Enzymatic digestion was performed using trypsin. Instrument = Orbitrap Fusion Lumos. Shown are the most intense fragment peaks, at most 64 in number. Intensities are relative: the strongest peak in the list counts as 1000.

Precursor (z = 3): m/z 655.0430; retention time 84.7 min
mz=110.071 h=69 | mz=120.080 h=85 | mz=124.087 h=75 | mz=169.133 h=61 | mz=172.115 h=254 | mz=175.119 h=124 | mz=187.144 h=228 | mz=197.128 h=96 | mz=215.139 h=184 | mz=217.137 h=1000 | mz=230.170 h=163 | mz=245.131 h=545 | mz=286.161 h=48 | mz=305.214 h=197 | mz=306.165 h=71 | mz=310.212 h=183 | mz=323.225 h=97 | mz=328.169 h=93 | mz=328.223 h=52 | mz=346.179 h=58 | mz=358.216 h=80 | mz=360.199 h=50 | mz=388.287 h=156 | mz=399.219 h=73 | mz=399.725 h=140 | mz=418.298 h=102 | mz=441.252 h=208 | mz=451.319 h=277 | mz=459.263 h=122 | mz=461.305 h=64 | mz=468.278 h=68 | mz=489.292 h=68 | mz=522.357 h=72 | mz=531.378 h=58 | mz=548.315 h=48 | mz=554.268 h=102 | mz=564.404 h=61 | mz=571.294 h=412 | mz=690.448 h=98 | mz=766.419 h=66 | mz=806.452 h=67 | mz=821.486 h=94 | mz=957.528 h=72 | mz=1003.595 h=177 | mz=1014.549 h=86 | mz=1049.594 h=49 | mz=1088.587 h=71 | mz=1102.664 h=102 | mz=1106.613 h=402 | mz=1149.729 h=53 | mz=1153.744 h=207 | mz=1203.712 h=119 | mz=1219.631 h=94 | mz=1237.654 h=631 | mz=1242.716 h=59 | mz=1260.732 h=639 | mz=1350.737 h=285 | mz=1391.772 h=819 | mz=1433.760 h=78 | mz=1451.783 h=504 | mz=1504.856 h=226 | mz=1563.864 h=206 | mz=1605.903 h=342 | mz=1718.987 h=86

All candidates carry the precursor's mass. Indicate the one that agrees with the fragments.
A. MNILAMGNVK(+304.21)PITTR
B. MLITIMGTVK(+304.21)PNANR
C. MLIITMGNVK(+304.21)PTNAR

The answer is B.

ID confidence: high
Identified fragments: 217.137 (a2) | 1391.772 (y10) | 1260.732 (y9) | 245.131 (b2) | 571.294 (y5) | 1605.903 (y12) | 187.144 (internal-IT-CO) | 1504.856 (y11) | 441.252 (b4-H2O) | 305.214 (tag ion) | 215.139 (internal-IT) | 310.212 (internal-LIT-H2O) | 1003.595 (y6) | 175.119 (y1) | 459.263 (b4) | 1203.712 (y8) | 554.268 (y5-NH3) | 1102.664 (y7) | 690.448 (internal-GTVK(+304.21)) | 197.128 (internal-IT-H2O) | 328.169 (internal-TIM-H2O) | 1718.987 (y13) | 358.216 (b3) | 1242.716 (y9-H2O) | 346.179 (internal-TIM) | 328.223 (internal-LIT) | 360.199 (y3)